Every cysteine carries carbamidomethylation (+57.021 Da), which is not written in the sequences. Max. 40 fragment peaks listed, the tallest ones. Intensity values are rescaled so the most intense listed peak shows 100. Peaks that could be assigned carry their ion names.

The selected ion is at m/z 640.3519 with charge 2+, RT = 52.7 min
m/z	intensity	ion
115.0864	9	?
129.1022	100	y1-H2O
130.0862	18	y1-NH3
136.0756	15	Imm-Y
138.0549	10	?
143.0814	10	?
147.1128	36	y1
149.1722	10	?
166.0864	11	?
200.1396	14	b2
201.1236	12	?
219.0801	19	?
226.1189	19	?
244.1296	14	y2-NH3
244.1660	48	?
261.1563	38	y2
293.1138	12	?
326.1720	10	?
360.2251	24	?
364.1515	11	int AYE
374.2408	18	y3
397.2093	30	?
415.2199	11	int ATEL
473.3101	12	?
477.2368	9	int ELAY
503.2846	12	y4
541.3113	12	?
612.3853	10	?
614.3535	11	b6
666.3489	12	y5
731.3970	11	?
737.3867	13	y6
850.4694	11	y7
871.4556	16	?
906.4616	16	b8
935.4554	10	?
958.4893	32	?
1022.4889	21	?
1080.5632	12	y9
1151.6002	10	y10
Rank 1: KATELAYEINK, 99%
Cleavages seen: 9 of 10; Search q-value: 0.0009; From protein: Electron transfer flavoprotein FAD-binding domain protein (etfA, D5RDU7); Species: Fusobacterium nucleatum; Residues whose order the peaks leave open: T3-E4

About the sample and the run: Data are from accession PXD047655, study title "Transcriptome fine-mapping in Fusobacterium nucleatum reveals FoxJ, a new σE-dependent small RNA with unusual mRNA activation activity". Species of origin: Fusobacterium nucleatum subsp. nucleatum ATCC 23726. Sample details: strain: ATCC 23726; material: cells; genome: NZ_CP028109.1. The digestion used trypsin. Fragmentation was carried out by HCD, with Orbitrap Fusion as the instrument.